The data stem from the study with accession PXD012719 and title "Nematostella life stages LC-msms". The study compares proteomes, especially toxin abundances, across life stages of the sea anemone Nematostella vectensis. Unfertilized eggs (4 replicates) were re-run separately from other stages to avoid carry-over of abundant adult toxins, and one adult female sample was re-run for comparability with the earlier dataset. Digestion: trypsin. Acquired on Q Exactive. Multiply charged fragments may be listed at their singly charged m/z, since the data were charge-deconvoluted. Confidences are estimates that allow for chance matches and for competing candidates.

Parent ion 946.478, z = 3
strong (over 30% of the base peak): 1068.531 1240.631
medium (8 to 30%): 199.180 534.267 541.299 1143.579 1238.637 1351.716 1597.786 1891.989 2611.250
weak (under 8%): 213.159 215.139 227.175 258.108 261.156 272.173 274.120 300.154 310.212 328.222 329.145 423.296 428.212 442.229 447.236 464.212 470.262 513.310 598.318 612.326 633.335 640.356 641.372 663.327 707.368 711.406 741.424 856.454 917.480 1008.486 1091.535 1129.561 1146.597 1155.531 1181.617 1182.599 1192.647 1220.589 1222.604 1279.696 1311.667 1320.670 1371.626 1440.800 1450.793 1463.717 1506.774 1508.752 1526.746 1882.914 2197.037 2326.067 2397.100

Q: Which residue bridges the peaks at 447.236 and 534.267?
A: The distance between the peaks is 87.031, which fits the residue mass of serine (S), 87.032.

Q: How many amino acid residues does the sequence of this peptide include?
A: 26 residues.

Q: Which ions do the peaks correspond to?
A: y2 +NK 261.156, y3 +W 447.236, y4 +S 534.267, y5 +V 633.335, y8 +GNL 917.480, y10 +PE 1143.579, y11 +P 1240.631, y12 +A 1311.667, y20 2197.037, y21 +E 2326.067, y22 +A 2397.100, y24 +TL 2611.250, b2 +IL 227.175, b3 +T 328.222, b11 1192.647, b12 +S 1279.696, b12++ 640.356, b14 +SC(cam) 1526.746, b15 +A 1597.786, y11-H2O 1222.604, b3-H2O 310.212, b4-H2O 423.296, b14-H2O 1508.752, a2 199.180, int LV 213.159, int LT 215.139, int SW 274.120

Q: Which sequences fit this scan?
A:
* ILTLAEITEHASSC(cam)APPEGNLVSWNK (99%)

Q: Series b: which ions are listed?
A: b2, b3, b11, b12, b14 and b15.

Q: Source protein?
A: Pentaxin (NEMVEDRAFT_v1g140859, A7T0V7), residues 86 to 111.

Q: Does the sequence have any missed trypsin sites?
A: None present.

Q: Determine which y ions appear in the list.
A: y2, y3, y4, y5, y8, y10, y11, y12, y20, y21, y22 and y24.